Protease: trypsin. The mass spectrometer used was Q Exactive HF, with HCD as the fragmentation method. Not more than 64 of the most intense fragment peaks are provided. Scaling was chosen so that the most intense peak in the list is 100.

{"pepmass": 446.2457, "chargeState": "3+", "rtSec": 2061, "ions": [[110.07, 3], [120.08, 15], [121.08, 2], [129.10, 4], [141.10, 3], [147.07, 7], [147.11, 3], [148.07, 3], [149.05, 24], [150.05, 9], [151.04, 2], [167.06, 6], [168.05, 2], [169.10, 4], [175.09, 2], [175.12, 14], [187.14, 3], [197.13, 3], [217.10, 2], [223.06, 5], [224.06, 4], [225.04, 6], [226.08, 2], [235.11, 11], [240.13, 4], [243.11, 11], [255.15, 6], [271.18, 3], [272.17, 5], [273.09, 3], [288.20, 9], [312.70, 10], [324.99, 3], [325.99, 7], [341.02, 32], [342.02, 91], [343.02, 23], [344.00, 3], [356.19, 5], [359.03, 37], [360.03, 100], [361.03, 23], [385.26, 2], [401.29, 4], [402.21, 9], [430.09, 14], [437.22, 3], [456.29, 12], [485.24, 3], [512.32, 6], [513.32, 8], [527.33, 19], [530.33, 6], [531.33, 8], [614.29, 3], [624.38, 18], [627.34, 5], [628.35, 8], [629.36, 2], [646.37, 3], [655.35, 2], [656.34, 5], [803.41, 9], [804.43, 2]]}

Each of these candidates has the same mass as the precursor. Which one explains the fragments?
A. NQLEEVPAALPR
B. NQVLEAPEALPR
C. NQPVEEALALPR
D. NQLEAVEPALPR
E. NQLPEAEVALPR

A, peptide NQLEEVPAALPR. The b and y ions that match come to 10 for A, 6 for B, 5 for C, 8 for D and 6 for E.

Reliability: 0.99
Ions assigned:
y1 175.12
b2-NH3 226.08
b2 243.11
y2-NH3 255.15
y2 272.17
y6(2+) 312.70
b3 356.19
y3 385.26
y4 456.29
b4 485.24
y5 527.33
y6 624.38